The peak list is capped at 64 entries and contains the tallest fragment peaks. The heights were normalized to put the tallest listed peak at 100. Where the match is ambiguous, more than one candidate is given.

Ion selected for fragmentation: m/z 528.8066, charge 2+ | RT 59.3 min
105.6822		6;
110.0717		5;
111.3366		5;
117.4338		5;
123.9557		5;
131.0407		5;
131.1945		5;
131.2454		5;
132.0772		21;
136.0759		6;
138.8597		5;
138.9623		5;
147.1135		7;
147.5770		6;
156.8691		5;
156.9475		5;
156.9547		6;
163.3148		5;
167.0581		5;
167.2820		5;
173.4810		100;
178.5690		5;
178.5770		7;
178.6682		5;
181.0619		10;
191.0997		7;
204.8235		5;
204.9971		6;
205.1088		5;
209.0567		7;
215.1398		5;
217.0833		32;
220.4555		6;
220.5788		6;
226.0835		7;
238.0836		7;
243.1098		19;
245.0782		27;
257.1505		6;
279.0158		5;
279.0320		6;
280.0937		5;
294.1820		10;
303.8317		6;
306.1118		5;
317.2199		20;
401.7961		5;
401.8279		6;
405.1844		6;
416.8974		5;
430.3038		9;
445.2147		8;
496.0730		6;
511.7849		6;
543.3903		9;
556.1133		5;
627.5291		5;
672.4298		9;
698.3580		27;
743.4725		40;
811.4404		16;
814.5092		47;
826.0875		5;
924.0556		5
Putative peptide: NQAAEILGIK (0.99)
PTMs: none
Chemical formula: C46H81N13O15
Bond coverage: 7 of 9
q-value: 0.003
Measured neutral mass: 1055.599 Da
Order not shown by the fragments: N1-Q2, G8-I9
What each peak is:
y8: 814.5092
y7: 743.4725
y3: 317.2199
b2: 243.1098
y4: 430.3038
y5: 543.3903
y6: 672.4298
y1: 147.1135
b2-17: 226.0835

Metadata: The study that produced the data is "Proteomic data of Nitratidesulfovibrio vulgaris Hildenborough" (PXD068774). Biological source: Nitratidesulfovibrio vulgaris str. Hildenborough. The sample: strain: Hildenborough DSM 644; material: whole cell pellet; treatment: no sulfamethoxazole; dose: 0 µM; medium: hydrogen, acetate, sulfate; time: day 31, late stationary phase; extract: tryptic digest of crude extract. Protease used: trypsin. Fragmentation by HCD; spectra measured on Orbitrap Fusion.